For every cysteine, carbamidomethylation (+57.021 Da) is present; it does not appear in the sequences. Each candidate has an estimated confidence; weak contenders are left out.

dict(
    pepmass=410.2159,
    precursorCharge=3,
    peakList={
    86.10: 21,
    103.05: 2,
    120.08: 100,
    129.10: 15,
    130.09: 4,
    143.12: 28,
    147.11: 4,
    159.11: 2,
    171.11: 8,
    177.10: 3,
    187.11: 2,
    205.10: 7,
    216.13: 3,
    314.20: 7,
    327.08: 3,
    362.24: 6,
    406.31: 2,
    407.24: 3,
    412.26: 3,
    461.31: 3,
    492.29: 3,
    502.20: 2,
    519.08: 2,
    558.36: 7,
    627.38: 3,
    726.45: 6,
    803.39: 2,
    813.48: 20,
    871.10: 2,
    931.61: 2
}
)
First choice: FGLSVS[+79.9663]PVSKK (0.99)
Elemental formula: C53H90N13O18P
Calculated mass: 1227.6264 Da
Precursor mass error: -0.5 ppm
Share of listed intensity explained: 94%
Bonds covered: 5 of 10
Residues the ladder does not order: F1-G2, L3-S6, S9-K10
Matched peaks:
- imm(L/I), 86.10
- imm(F), 120.08
- y1-H2O, 129.10
- y1-NH3, 130.09
- internal GL-CO, 143.12
- y1, 147.11
- internal SV-CO, 159.11
- internal GL, 171.11
- a2, 177.10
- internal SV, 187.11
- b2, 205.10
- internal SK, 216.13
- y6-H3PO4++, 314.20
- y3, 362.24
- y8-H3PO4++, 407.24
- internal PVSK, 412.26
- y4, 461.31
- y10-H3PO4++, 492.29
- y5, 558.36
- y6-H3PO4, 627.38
- y7-H3PO4, 726.45
- y8-H3PO4, 813.48

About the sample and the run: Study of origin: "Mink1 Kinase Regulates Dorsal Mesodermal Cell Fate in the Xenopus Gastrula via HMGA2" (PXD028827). Organism: Xenopus tropicalis. Recorded for this sample: material: whole embryo lysate, soluble fraction; genotype: wild type; treatment: uninjected control; time: stage 12. The instrument in this experiment was LTQ Orbitrap Elite.